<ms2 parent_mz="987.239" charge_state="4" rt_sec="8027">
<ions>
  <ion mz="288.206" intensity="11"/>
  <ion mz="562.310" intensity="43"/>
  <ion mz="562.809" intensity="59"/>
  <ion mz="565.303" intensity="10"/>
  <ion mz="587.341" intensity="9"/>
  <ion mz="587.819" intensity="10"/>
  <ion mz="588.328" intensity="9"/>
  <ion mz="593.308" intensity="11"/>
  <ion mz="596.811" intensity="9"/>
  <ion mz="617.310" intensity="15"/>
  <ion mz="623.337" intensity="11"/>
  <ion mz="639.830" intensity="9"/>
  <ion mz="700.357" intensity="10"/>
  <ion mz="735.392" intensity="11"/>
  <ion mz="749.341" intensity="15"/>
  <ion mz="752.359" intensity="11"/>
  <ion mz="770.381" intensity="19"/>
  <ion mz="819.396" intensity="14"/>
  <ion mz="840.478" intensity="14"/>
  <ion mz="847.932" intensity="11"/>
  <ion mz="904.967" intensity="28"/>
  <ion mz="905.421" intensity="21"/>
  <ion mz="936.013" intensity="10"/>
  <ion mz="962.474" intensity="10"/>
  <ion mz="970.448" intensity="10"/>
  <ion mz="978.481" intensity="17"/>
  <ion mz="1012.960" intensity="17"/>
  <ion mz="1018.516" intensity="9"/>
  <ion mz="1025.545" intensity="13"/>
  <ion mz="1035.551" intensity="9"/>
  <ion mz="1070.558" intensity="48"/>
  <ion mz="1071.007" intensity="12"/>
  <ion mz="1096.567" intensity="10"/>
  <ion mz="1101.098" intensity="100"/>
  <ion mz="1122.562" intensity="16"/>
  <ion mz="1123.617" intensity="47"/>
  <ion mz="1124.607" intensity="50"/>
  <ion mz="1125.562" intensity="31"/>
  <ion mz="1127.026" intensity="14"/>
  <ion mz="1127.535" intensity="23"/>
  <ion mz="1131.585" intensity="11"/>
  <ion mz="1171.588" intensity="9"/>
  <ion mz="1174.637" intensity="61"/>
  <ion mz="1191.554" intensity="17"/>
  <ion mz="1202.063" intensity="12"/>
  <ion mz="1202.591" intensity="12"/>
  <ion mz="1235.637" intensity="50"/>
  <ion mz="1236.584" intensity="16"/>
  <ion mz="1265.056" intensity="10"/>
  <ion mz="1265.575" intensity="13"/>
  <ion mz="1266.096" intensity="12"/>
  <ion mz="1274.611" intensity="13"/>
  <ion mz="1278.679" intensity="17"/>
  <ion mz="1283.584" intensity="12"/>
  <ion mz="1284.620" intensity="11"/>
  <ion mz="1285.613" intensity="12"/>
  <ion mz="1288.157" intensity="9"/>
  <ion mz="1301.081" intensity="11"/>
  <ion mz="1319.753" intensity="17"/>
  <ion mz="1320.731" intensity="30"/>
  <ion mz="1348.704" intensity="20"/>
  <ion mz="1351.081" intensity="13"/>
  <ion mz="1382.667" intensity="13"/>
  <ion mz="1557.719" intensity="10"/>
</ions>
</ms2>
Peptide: KDLYLASVFHATAFELDTDGNPFDQDIYGREELR - good, 90%
PTMs: none; Formula: C177H261N45O58; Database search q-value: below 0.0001; Observed mass: 3944.927 Da; Order taken from the database: K1-F9, T12-A13, L16-D17, T18-N21, P22-D24, Q25-D26, I27-E32, L33-R34
What each peak is: y2+ (288.206); b10++ (587.819); b11++ (623.337); y10++ (639.830); b21+++ (770.381); y13++ (819.396); y25+++ (970.448); y17++ (1012.960); y8-NH3+ (1018.516); y8+ (1035.551); y19++ (1127.026); y19++ isotope (1127.535); b10+ (1174.637); y20++ (1191.554); y21++ (1265.056)

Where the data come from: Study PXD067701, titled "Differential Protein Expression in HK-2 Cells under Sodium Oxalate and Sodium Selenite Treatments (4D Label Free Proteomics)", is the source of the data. The specimen is from Homo sapiens. Sample conditions: strain: HK-2; material: cells. Digestion of the proteins employed trypsin. The spectra come from Q Exactive, and fragmentation was by HCD.